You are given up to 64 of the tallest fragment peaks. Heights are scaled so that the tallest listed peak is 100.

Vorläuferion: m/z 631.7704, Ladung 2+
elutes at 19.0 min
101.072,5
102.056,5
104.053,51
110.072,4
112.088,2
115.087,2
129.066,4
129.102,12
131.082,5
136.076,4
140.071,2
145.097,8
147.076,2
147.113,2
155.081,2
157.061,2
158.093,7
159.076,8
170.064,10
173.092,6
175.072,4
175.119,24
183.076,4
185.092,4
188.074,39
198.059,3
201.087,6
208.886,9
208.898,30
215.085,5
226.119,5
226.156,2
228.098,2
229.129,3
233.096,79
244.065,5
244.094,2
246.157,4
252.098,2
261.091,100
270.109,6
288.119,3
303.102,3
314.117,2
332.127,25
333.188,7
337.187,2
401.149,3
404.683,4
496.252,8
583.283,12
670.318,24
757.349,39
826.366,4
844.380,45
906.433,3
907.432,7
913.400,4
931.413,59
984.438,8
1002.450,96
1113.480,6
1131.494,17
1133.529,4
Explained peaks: b2+ 261.091 | y10+ 1002.450 | a2+ 233.096 | y9+ 931.413 | imm. M 104.053 | y8+ 844.380 | y7+ 757.349 | b3+ 332.127 | y6+ 670.318 | y1+ 175.119 | y11+ 1131.494 | y5+ 583.283 | y4+ 496.252 | y10-H2O+ 984.438 | int AS 159.076 | y1-NH3+ 158.093 | y3+ 333.188 | int EA 201.087 | int EA-CO 173.092 | int EAS-H2O 270.109 | y11-H2O+ 1113.480 | imm. E 102.056 | int AS-CO 131.082 | y9-H2O+ 913.400 | int SS 175.072 | imm. Y 136.076 | y2+ 246.157 | int EA-H2O 183.076 | y8-H2O+ 826.366 | b4-H2O+ 401.149 | int EAS 288.119 | y2-NH3+ 229.129 | imm. R-NH3 112.088 | int SS-CO 147.076 | b3-H2O+ 314.117 | int SS-H2O 157.061
Peptide: MEASSSSSYSAR
Assignment confidence: 0.99
Monoisotopic mass: 1261.5245 Da
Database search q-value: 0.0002

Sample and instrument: Organism(s): Macrostomum lignano. Recorded for this sample: strain: DV1; material: tail tissue; extract: deglycosylated. The peptides result from digestion with trypsin. Precursors were fragmented using HCD; instrument: Q Exactive.